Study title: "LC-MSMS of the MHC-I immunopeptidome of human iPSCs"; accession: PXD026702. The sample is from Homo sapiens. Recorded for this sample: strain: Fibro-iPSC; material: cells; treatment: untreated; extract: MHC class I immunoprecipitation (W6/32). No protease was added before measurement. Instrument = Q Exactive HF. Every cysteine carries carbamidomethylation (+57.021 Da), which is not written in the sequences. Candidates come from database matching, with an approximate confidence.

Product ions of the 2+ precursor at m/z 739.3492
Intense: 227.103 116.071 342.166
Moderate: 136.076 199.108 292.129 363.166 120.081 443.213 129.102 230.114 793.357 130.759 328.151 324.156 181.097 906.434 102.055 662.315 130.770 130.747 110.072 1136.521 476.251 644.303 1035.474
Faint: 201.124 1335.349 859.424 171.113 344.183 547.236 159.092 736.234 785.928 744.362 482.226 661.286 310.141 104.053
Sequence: YQALADMLETPEP
Certainty: firm
Modified residues: none
Molecular formula: C65H100N14O23S
Error: +2.2 ppm
Cleavages seen: 9 of 12
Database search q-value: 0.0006
Protein: Sarcoplasmic reticulum histidine-rich calcium-binding protein (HRC, P23327)
Position in protein: 687-699
Protein's organism: Homo sapiens
Neutral mass: 1476.684 Da
Ions assigned:
* 227.103 = y2-H2O
* 116.071 = y1
* 342.166 = y3
* 136.076 = imm. Y
* 199.108 = int. TP
* 292.129 = b2
* 363.166 = b3
* 443.213 = y4
* 793.357 = b7
* 328.151 = int. ETP
* 324.156 = y3-H2O
* 181.097 = int. TP-H2O
* 906.434 = b8
* 102.055 = imm. E
* 662.315 = b6
* 1136.521 = b10
* 476.251 = b4
* 644.303 = b6-H2O
* 1035.474 = b9
* 171.113 = int. TP-CO
* 344.183 = int. LET
* 310.141 = int. ETP-H2O
* 104.053 = imm. M